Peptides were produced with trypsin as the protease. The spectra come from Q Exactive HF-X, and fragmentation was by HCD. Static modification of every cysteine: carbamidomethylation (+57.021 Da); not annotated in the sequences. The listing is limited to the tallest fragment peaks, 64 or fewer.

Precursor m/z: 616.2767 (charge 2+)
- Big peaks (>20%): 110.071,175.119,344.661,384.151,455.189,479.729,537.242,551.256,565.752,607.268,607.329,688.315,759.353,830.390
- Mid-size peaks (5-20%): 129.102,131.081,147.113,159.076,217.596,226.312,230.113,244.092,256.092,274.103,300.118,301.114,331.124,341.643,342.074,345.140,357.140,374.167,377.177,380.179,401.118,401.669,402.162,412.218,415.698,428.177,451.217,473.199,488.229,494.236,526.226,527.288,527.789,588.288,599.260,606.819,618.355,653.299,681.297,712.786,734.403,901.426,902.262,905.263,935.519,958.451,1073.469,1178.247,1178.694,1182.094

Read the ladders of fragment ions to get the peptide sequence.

The precursor has m/z 616.2767 and charge 2+, which gives a neutral mass of 1230.539 Da.

y ions: C-terminus first, starting mass water plus a proton (19.018):
y1 175.119: +156.101 = R
y? 494.236: +319.117 = an unresolved gap
y? 551.256: +57.020 = G
y? 688.315: +137.059 = H
y? 759.353: +71.038 = A
y? 830.390: +71.037 = A
y? 901.426: +71.036 = A
y? 958.451: +57.025 = G
y? 1073.469: +115.018 = a mass that would fit D
The gap from the last y ion to the whole peptide (MH+) is 158.08, which corresponds to a gap (could be A + S, or G + T, in either order)

Stepping through the b ions from the N-terminus, beginning from a proton (1.007):
b2 159.076: +158.069 = a gap (could be A + S, or G + T, in either order)
b3 274.103: +115.027 = a mass that would fit D
b4 331.124: +57.021 = G
b5 402.162: +71.038 = A
b6 473.199: +71.037 = A
b8 681.297: +208.098 = a gap (could be A + H, in either order)

Together the steps give [158.069][115.027]GAAAHG[319.117]R, with each open stretch written as its mass.

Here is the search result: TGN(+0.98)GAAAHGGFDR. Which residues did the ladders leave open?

TG accounts for the 158.069 gap (calc. 158.069).
N(+0.98) accounts for the 115.027 gap (calc. 115.027).
GFD accounts for the 319.117 gap (calc. 319.117).
Peptide mass: 1230.538 Da (calculated).

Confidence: very strong
Peak identities: 688.315 = y6; 551.256 = y5; 830.390 = y8; 759.353 = y7; 175.119 = y1; 479.729 = y10++; 344.661 = y6++; 565.752 = y12++; 110.071 = imm H; 537.242 = y11++; 607.268 = prec-H2O++; 384.151 = b5-H2O; 455.189 = b6-H2O; 159.076 = b2; 274.103 = b3; 958.451 = y10; 402.162 = b5; 681.297 = b8; 415.698 = y8++; 526.226 = b7-H2O; 256.092 = b3-H2O; 901.426 = y9; 331.124 = b4; 653.299 = a8; 1073.469 = y11; 380.179 = y7++; 473.199 = b6; 494.236 = y4; 451.217 = y9++; 244.092 = internal-N(+0.98)GA; 374.167 = a5; 301.114 = internal-GN(+0.98)GA; 131.081 = a2